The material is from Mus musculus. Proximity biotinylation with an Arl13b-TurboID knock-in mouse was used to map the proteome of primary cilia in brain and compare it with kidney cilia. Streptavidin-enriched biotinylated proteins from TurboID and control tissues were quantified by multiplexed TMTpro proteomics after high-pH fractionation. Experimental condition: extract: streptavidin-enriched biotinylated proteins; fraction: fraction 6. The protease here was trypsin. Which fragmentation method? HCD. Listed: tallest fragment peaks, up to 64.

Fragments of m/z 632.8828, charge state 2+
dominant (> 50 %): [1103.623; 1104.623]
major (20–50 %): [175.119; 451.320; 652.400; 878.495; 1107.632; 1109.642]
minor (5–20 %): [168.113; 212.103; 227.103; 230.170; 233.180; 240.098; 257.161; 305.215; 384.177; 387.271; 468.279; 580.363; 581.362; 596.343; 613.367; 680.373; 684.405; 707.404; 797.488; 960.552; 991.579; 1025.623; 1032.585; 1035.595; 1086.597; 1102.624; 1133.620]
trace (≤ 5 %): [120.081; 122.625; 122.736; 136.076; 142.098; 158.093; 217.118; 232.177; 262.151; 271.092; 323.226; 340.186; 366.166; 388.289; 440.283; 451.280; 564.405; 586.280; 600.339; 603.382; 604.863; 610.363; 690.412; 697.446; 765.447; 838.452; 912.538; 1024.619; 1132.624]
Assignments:
y1: 175.119
y3: 387.271
y5: 613.367
y6: 684.405
y7: 797.488
b1: 468.279
b2: 581.362
b3: 652.400
b5: 878.495
b6: 991.579
y1-NH3: 158.093
y2-NH3: 257.161
y5-NH3: 596.343
a1: 440.283
internal PEI: 340.186
immonium Y: 136.076
tag ion: 305.215
Peptide: (+304.21)-YLAPEIVR
P(correct): 0.99
Competing matches: none close
Elemental formula: C53[13C]7H98N12[15N]2O15
Calculated monoisotopic mass: 1263.7512 Da
Matched intensity: 30%
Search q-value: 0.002
Protein's organism: Mus musculus
Precursor neutral mass: 1263.751 Da
Peptide ends: one end was not made by the enzyme